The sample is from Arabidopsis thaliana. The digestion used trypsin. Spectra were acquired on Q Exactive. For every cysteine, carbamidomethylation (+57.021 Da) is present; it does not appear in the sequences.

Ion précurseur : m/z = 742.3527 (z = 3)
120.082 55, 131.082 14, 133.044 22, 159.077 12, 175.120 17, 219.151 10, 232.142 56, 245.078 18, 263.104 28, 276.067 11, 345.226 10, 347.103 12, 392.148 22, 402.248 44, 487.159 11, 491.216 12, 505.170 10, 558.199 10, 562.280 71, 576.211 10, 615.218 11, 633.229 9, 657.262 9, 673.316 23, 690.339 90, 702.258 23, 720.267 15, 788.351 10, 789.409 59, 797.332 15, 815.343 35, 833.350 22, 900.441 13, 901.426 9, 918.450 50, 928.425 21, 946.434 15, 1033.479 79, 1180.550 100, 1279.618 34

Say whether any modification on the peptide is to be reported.
No, nothing to report.

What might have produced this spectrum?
{"SACDAAGSLLVFDEVQCGLGR": "99%"}

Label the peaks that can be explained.
175.120: y1 +R, 232.142: y2 +G, 345.226: y3 +L, 402.248: y4 +G, 562.280: y5 +C, 690.339: y6 +Q, 789.409: y7 +V, 918.450: y8 +E, 1033.479: y9 +D, 1180.550: y10 +F, 1279.618: y11 +V, 159.077: b2 +SA, 505.170: b5 +CDA, 576.211: b6 +A, 633.229: b7 +G, 720.267: b8 +S, 833.350: b9 +L, 946.434: b10 +L, 673.316: y6-NH3, 900.441: y8-H2O, 901.426: y8-NH3, 487.159: b5-H2O, 558.199: b6-H2O, 615.218: b7-H2O, 702.258: b8-H2O, 815.343: b9-H2O, 928.425: b10-H2O, 131.082: a2, 245.078: internal DE, 263.104: internal FD, 276.067: internal CD, 347.103: internal ACD, 392.148: internal FDE, 491.216: internal VFDE, 120.082: imm F, 133.044: imm C(cam)

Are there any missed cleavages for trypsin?
None present.

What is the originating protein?
Acetylornithine aminotransferase, chloroplastic/mitochondrial (WIN1, Q9M8M7), residues 270 to 290 (not unique: other genes encoding it, 3).